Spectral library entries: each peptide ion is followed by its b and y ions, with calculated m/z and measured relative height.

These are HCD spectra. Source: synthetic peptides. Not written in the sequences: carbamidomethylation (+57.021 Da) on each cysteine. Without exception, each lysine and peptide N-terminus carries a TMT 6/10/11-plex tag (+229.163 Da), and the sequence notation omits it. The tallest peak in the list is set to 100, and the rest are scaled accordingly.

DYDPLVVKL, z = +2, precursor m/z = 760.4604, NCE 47
1031.5610 [1] b7+
932.4927 [5] b6+
897.6335 [6] y6+
833.4243 [19] b5+
800.5807 [2] y5+
720.3402 [16] b4+
687.4966 [7] y4+
623.2874 [100] b3+
588.4282 [14] y3+
508.2605 [19] b2+
489.3598 [21] y2+
345.1971 [72] b1+

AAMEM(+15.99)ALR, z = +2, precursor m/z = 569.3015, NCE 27
963.4841 [13] b7+
850.4000 [18] b6+
837.3958 [8] y7+
779.3629 [6] b5+
632.3275 [44] b4+
506.2755 [24] y4+
503.2849 [18] b3+
372.2444 [19] b2+
359.2401 [8] y3+
301.2073 [34] b1+
288.2030 [8] y2+
175.1190 [100] y1+

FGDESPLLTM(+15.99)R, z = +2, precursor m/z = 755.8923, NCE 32
1189.6302 [14] b9+
1134.5459 [7] y10+
1088.5825 [36] b8+
975.4985 [57] b7+
962.4976 [21] y8+
833.4550 [7] y7+
765.3616 [50] b5+
746.4229 [7] y6+
678.3297 [36] b4+
549.2870 [100] b3+
434.2601 [7] b2+
377.2386 [29] b1+
175.1190 [36] y1+

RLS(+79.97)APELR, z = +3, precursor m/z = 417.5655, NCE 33
585.3355 [19] y5+
514.2984 [81] y4+
482.2467 [13] b6++
417.2456 [30] y3+
386.2713 [6] b1+
369.1991 [1] b4++
333.6805 [5] b3++
288.2030 [100] y2+
257.6528 [33] y4++
250.1813 [10] b2++
193.6393 [39] b1++
175.1190 [60] y1+

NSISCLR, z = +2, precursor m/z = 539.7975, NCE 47
791.3919 [7] b5+
735.3818 [10] y6+
631.3613 [30] b4+
544.3292 [35] b3+
535.2657 [11] y4+
448.2337 [4] y3+
431.2452 [70] b2+
344.2131 [25] b1+
288.2030 [13] y2+
175.1190 [100] y1+

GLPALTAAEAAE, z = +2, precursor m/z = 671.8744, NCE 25
1124.6512 [23] b10+
1053.6141 [46] b9+
924.5716 [46] b8+
853.5345 [92] b7+
782.4974 [85] b6+
681.4497 [100] b5+
568.3656 [31] b4+
490.2144 [8] y5+
419.1772 [23] y4+
400.2757 [31] b2+
290.1347 [54] y3+
219.0975 [85] y2+
148.0604 [54] y1+

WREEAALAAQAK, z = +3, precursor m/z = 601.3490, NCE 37
1355.7269 [2] b10+
1230.6891 [1] y10+
1227.6683 [7] b9+
1156.6312 [9] b8+
1085.5941 [11] b7+
972.5101 [20] b6+
901.4730 [5] b5+
830.5297 [4] y6+
830.4358 [2] b4+
717.4457 [35] y5+
713.8857 [4] b11++
693.8987 [1] y11++
678.3671 [18] b10++
646.4086 [54] y4+
615.8482 [2] y10++
614.3378 [29] b9++
578.8193 [72] b8++
575.3714 [53] y3+
572.3506 [2] b2+
543.3007 [69] b7++
486.7587 [59] b6++
451.2401 [19] b5++
447.3128 [100] y2+
415.7216 [25] b4++
376.2757 [64] y1+
351.2003 [5] b3++
323.7079 [2] y4++
288.1894 [3] y3++
286.6790 [5] b2++
224.1601 [3] y2++

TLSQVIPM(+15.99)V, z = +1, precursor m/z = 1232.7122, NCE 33
968.5978 [1] b7+
871.5450 [82] b6+
758.4610 [100] b5+
659.3926 [52] b4+
531.3340 [9] b3+
475.2585 [2] y4+
444.3019 [8] b2+
362.1744 [13] y3+
331.2179 [6] b1+
265.1216 [2] y2+

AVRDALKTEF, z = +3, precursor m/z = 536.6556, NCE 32
1052.5825 [17] y7+
937.5556 [51] y6+
866.5185 [24] y5+
855.5250 [7] b6+
753.4344 [51] y4+
721.9402 [10] b9++
671.4038 [10] b4+
657.4189 [7] b8++
654.3797 [78] y9++
606.8951 [15] b7++
428.2661 [12] b6++
400.2757 [15] b2+
371.7241 [7] b5++
336.2055 [100] b4++
301.2073 [5] b1+
278.6920 [20] b3++
166.0863 [22] y1+

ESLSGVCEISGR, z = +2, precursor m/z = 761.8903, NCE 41
1164.5677 [27] y11+
1091.5240 [25] b8+
1077.5358 [10] y10+
964.4517 [26] y9+
962.4814 [24] b7+
877.4196 [14] y8+
820.3982 [5] y7+
802.4508 [55] b6+
721.3298 [11] y6+
703.3824 [100] b5+
646.3609 [33] b4+
561.2991 [13] y5+
559.3289 [33] b3+
446.2448 [61] b2+
432.2565 [51] y4+
359.2128 [68] b1+
319.1725 [24] y3+
232.1404 [14] y2+
175.1190 [59] y1+

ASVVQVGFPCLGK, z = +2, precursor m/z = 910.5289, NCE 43
1234.6815 [2] y9+
1106.6229 [4] y8+
1017.5930 [6] b8+
1007.5546 [17] y7+
950.5331 [9] y6+
870.5247 [23] b7+
813.5032 [15] b6+
803.4647 [76] y5+
714.4348 [60] b5+
706.4119 [9] y4+
586.3762 [63] b4+
546.3813 [23] y3+
487.3078 [91] b3+
433.2972 [44] y2+
388.2393 [100] b2+
376.2757 [27] y1+
301.2073 [44] b1+

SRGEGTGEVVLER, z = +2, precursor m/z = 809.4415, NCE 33
1443.7640 [27] b12+
1201.6375 [4] b10+
1145.5797 [15] y11+
1102.5690 [7] b9+
1003.5006 [13] b8+
959.5156 [5] y9+
801.4465 [100] y7+
722.3857 [21] b12++
659.3674 [5] b4+
657.8644 [6] b11++
615.3824 [20] y5+
601.3223 [28] b10++
551.7881 [15] b9++
502.2539 [12] b8++
473.3033 [4] b2+
417.2456 [4] y3+
304.1616 [3] y2+
175.1190 [50] y1+